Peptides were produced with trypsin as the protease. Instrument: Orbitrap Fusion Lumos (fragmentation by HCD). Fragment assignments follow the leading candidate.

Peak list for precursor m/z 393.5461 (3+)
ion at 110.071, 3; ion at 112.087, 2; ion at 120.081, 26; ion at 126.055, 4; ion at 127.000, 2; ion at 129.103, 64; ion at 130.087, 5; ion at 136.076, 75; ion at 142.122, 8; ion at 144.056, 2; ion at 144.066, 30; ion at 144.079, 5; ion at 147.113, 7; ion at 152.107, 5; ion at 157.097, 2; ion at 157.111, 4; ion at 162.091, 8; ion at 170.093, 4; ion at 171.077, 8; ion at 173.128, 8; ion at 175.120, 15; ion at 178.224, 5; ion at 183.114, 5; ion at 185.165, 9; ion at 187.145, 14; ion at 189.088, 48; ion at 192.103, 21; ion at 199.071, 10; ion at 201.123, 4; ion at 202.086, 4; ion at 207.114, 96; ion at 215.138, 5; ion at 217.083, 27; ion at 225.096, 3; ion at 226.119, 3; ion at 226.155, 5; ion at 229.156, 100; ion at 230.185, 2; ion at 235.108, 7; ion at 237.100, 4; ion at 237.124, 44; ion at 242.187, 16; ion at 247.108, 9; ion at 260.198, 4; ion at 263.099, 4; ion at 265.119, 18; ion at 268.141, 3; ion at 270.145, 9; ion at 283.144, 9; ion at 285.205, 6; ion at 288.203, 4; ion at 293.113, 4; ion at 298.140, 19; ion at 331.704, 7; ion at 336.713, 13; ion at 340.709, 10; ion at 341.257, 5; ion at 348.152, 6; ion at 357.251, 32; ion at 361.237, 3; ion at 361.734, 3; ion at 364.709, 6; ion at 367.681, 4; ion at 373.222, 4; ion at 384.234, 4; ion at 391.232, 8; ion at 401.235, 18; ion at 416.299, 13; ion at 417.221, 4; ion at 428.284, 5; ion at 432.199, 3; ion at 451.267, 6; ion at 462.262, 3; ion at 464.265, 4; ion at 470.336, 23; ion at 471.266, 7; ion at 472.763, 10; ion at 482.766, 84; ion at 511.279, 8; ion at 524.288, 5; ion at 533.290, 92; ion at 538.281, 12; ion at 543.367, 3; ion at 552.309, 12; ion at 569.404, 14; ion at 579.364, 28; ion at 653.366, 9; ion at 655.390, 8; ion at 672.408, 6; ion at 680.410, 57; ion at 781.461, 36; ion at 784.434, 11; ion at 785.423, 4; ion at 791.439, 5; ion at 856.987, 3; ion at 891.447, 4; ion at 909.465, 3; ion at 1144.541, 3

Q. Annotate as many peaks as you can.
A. 147.113 is y1 | 416.299 is y3 | 579.364 is y4 | 680.410 is y5 | 340.709 is y5 2+ | 781.461 is y6 | 391.232 is y6 2+ | 472.763 is y7 2+ | 235.108 is b2 | 129.103 is y1-H2O | 130.087 is y1-NH3 | 285.205 is y2-H2O | 331.704 is y5-H2O 2+ | 207.114 is a2 | 112.087 is imm. R-NH3 | 120.081 is imm. F | 136.076 is imm. Y

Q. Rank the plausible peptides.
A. {"SFYTTYLRK": "very high"}

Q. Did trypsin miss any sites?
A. The peptide has 1, after R8.

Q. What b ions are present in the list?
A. b2.